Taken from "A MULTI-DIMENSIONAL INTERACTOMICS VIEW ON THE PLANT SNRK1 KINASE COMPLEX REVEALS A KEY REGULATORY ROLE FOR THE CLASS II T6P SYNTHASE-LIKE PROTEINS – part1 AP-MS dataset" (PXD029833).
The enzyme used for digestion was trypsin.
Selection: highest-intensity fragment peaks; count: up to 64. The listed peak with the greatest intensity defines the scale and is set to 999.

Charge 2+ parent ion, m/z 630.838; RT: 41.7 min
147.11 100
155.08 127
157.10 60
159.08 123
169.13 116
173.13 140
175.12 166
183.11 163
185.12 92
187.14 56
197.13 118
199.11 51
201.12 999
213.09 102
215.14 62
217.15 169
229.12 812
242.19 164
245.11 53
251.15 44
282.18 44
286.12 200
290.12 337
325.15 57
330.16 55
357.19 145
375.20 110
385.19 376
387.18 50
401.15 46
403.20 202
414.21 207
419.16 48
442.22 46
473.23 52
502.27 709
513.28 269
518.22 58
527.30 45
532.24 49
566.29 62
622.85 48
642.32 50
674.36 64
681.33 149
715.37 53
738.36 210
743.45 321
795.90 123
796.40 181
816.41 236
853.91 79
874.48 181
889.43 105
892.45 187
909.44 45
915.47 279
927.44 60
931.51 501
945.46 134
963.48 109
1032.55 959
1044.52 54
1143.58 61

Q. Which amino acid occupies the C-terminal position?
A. Valine (V)

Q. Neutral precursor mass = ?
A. Taking the proton mass 1.00728 off the m/z and then multiplying by 2 gives 1259.661 Da.

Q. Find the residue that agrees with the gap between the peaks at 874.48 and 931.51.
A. The spacing comes out at 57.03. That corresponds to glycine (G), residue mass 57.02.

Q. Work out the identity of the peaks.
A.
201.12	a2
1032.55	y10
229.12	b2
502.27	y5
931.51	y9
385.19	PGMV internal
290.12	TGM internal
743.45	y7
414.21	KPGM internal
403.20	TGMI internal
286.12	PGM internal
874.48	y8
217.15	y2
242.19	IK internal
155.08	PG internal
1143.58	b11
518.22	b5
330.16	b3
1044.52	b10
387.18	b4
419.16	ETGM internal

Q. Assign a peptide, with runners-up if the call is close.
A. {"VETGMIKPGMVV": "very strong"}

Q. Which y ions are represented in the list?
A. y2, y5, y7, y8, y9 and y10.